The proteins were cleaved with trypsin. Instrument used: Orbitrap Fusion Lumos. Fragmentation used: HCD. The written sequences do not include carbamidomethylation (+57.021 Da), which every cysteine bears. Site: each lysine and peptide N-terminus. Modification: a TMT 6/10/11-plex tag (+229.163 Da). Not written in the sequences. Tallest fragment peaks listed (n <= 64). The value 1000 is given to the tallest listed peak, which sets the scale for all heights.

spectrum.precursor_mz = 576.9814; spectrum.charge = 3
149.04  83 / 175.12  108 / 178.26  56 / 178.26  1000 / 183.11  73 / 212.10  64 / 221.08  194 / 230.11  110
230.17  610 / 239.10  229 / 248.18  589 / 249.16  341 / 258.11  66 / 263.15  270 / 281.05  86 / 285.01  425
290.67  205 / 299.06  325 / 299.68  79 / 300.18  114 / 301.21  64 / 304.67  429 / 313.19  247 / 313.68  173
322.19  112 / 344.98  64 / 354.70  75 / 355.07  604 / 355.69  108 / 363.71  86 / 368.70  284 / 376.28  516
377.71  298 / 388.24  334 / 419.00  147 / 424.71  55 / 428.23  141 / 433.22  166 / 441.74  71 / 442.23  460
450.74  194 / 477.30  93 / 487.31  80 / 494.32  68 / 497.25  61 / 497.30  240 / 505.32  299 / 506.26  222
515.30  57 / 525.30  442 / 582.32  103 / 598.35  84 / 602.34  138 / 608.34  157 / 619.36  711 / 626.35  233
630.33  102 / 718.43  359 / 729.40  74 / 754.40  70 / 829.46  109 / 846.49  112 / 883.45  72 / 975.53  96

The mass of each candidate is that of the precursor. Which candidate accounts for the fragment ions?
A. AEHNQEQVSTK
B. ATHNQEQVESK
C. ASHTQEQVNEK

Choice C, ASHTQEQVNEK. b and y ions matched: 2 for A, 2 for B and 17 for C.

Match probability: 0.99
Peak identities: y1 = 376.28, y2 = 505.32, y3 = 619.36, y4 = 718.43, y5 = 846.49, y6 = 975.53, b1 = 301.21, b2 = 388.24, b3 = 525.30, b3 2+ = 263.15, b4 = 626.35, b4 2+ = 313.68, b5 = 754.40, b5 2+ = 377.71, b6 = 883.45, b6 2+ = 442.23, b7 2+ = 506.26, y2-H2O = 487.31, y3-NH3 = 602.34, y5-NH3 = 829.46, b4-H2O = 608.34, b4-H2O 2+ = 304.67, b5-H2O 2+ = 368.70, b6-H2O 2+ = 433.22, b7-H2O 2+ = 497.25, a3 = 497.30, a4 = 598.35, int. TQ-H2O = 212.10, int. TQ = 230.11, int. QE = 258.11, whole tag = 230.17